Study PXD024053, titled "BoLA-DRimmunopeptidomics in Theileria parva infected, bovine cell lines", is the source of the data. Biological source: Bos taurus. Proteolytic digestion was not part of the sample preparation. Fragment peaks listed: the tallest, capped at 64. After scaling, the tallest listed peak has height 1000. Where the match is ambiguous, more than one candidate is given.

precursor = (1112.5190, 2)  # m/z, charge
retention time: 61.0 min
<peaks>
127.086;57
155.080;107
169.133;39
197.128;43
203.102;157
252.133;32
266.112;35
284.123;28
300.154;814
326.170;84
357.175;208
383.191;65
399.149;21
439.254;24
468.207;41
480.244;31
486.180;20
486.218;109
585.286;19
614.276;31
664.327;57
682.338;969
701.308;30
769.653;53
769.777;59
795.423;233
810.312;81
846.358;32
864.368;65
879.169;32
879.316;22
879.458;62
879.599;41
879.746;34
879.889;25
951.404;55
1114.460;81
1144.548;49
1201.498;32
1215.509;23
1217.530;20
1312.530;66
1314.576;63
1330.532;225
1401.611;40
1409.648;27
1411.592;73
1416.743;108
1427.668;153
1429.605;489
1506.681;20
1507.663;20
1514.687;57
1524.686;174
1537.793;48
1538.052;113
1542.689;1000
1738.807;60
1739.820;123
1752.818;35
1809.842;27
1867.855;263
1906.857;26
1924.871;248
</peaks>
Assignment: DPGESKSYSYSEVLPVEGPPS, probability 0.99
Modifications: none; Formula: C98H146N22O37; Species: Bos taurus; Measured neutral mass: 2223.023 Da
Fragment ions: {"127.09": "internal-PG-CO", "155.08": "internal-PG", "169.13": "internal-PV-CO", "197.13": "internal-PV", "203.10": "y2", "252.13": "internal-GPP", "266.11": "internal-PGE-H2O", "284.12": "internal-PGE", "300.15": "y3", "326.17": "internal-PVE", "357.18": "y4", "383.19": "internal-PVEG", "399.15": "b4", "439.25": "internal-EVLP", "468.21": "y5-H2O", "480.24": "internal-PVEGP", "486.18": "b5", "486.22": "y5", "585.29": "y6", "614.28": "b6", "664.33": "y7-H2O", "682.34": "y7", "701.31": "b7", "795.42": "y8", "846.36": "b8-H2O", "864.37": "b8", "951.40": "b9", "1114.46": "b10", "1201.50": "b11", "1312.53": "b12-H2O", "1330.53": "b12", "1401.61": "a13", "1411.59": "b13-H2O", "1429.61": "b13", "1514.69": "a14", "1524.69": "b14-H2O", "1542.69": "b14", "1738.81": "b16", "1739.82": "b16 isotope", "1867.86": "b17", "1906.86": "b18-H2O", "1924.87": "b18"}